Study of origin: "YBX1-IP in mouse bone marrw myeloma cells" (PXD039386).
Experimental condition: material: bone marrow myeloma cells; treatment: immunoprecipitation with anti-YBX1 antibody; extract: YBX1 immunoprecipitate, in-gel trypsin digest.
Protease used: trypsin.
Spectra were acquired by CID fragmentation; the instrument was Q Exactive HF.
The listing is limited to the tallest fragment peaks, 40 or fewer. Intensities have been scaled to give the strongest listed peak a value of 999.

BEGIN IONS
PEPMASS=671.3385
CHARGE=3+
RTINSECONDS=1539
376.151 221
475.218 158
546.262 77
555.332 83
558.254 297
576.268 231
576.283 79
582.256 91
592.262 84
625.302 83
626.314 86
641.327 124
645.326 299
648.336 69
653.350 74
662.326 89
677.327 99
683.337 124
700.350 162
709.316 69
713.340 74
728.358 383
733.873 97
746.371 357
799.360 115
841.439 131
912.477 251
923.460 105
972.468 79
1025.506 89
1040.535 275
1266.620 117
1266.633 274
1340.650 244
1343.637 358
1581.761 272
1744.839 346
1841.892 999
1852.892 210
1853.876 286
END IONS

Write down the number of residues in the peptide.
Its length is 17 residues.

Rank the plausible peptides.
(+57.02)-LPYDVTPEQALSHEEVK (90%)

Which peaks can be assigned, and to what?
int. PYD: 376.151
int. PYDV: 475.218
b4: 546.262
int. PYDVT: 576.268
y10-H2O(2+): 576.283
y11-NH3(2+): 625.302
int. PEQALS: 626.314
y5: 641.327
b5: 645.326
y6: 728.358
y13(2+): 733.873
b6: 746.371
y7: 841.439
y8: 912.477
b8: 972.468
y9: 1040.535
y11: 1266.633
y14: 1581.761
y15: 1744.839
y16: 1841.892

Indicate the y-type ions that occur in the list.
y5, y6, y7, y8, y9, y11, y13, y14, y15 and y16.

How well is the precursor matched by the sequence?
The mass error is +1.9 ppm, as the calculated m/z is 671.3372.